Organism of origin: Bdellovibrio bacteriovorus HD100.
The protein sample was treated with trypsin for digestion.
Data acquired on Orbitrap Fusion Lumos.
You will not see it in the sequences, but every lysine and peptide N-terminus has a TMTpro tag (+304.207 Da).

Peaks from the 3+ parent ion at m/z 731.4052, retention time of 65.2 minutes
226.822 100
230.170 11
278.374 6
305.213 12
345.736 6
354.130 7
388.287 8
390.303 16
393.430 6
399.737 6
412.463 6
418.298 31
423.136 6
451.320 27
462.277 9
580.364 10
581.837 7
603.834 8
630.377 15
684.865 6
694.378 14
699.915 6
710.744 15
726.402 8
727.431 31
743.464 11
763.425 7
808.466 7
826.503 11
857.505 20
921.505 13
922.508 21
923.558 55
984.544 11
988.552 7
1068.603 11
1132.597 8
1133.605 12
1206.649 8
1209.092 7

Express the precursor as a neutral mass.
2191.194 Da, calculated as (m/z − 1.00728) × 3.

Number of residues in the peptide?
Residues: 13.

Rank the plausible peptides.
IM(ox)EINPNHPVFEK [0.99]

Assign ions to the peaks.
923.558: y5
418.298: b1
727.431: y3
451.320: y1
857.505: b5-CH4SO
390.303: a1
630.377: b3-CH4SO
694.378: b3
921.505: b5
305.213: tag ion
1068.603: b7-CH4SO
826.503: y4
743.464: b4-CH4SO
580.364: y2
462.277: y5²⁺
1132.597: b7
684.865: y9-NH3²⁺

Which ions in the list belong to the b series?
b1, b3, b5 and b7.

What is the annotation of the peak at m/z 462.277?
The peak at m/z 462.277 is assigned to y5²⁺, which represents the last 5 residues (PVFEK), charge 2+.